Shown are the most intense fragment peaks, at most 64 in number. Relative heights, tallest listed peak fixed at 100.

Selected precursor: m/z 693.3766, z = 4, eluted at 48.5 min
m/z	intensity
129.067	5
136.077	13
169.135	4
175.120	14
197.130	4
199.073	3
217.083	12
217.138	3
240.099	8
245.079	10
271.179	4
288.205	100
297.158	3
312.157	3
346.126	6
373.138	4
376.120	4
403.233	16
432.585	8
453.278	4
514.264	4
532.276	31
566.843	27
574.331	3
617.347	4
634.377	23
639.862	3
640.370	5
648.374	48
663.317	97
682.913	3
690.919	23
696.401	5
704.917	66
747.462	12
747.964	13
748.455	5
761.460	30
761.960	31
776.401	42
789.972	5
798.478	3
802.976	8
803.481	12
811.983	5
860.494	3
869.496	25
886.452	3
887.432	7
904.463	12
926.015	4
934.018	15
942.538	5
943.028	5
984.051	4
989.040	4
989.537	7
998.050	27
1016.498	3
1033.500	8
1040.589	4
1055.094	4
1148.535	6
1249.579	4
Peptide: RRKPAPAQLNYLLTDEQIMEDLR
Posterior probability: 99%
Competing matches: none
Elemental formula: C120H200N36O37S
Monoisotopic mass: 2769.4596 Da
Share of listed intensity explained: 83%
Backbone bonds with an ion: 14 of 22
Protein's organism: Homo sapiens
Neutral mass: 2769.477 Da
Annotated peaks: 136.077 (imm Y) | 175.120 (y1) | 199.073 (int TD-H2O) | 217.083 (int TD) | 245.079 (int DE) | 271.179 (y2-NH3) | 288.205 (y2) | 297.158 (int PAQ) | 346.126 (int TDE) | 373.138 (int DEQ) | 376.120 (int MED) | 403.233 (y3) | 432.585 (b11^3) | 453.278 (b8^2) | 514.264 (y4-H2O) | 532.276 (y4) | 566.843 (b10^2) | 639.862 (b11-NH3^2) | 648.374 (b11^2) | 663.317 (y5) | 696.401 (b12-NH3^2) | 704.917 (b12^2) | 761.460 (b13^2) | 761.960 (b13^2 iso1) | 776.401 (y6) | 802.976 (b14-H2O^2) | 803.481 (b14-H2O^2 iso1) | 811.983 (b14^2) | 860.494 (b15-H2O^2) | 869.496 (b15^2) | 886.452 (y7-H2O) | 887.432 (y7-NH3) | 904.463 (y7) | 934.018 (b16^2) | 989.040 (b17-H2O^2) | 989.537 (b17-NH3^2) | 998.050 (b17^2) | 1033.500 (y8) | 1148.535 (y9) | 1249.579 (y10)

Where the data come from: The sample derives from Homo sapiens. Proteolytic enzyme: trypsin. Fragmentation by HCD.